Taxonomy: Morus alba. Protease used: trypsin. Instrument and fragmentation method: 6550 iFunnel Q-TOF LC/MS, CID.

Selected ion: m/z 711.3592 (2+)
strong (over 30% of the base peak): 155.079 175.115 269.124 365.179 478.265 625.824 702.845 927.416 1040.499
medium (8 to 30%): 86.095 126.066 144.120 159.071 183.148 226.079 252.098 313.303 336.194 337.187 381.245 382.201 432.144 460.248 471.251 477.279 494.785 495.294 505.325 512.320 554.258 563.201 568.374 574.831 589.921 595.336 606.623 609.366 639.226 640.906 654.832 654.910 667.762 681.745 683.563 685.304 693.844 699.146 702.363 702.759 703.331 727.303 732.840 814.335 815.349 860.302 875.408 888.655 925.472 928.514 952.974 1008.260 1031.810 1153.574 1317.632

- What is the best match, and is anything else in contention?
  NGPIILEMDTYR - 99%

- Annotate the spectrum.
  625.824 [y10 2+], 927.416 [y7], 269.124 [b3], 365.179 [b4-NH3], 1040.499 [y8], 155.079 [int(GP)], 702.845 [precursor-NH3 2+], 478.265 [b5-NH3], 175.115 [y1], 86.095 [imm. L/I], 1153.574 [y9], 814.335 [y6], 495.294 [b5], 477.279 [b5-H2O], 554.258 [y4], 702.363 [precursor-H2O 2+], 382.201 [b4], 685.304 [y5], 252.098 [b3-NH3], 381.245 [int(GPII)]

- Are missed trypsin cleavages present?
  Zero missed sites.

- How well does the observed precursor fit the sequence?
  The theoretical value, m/z 711.3583, yields a relative error of +1.3 ppm.

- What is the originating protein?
  Pyruvate dehydrogenase E1 component subunit alpha (L484_027852, W9RNK6, Morus notabilis), residues 211 to 222.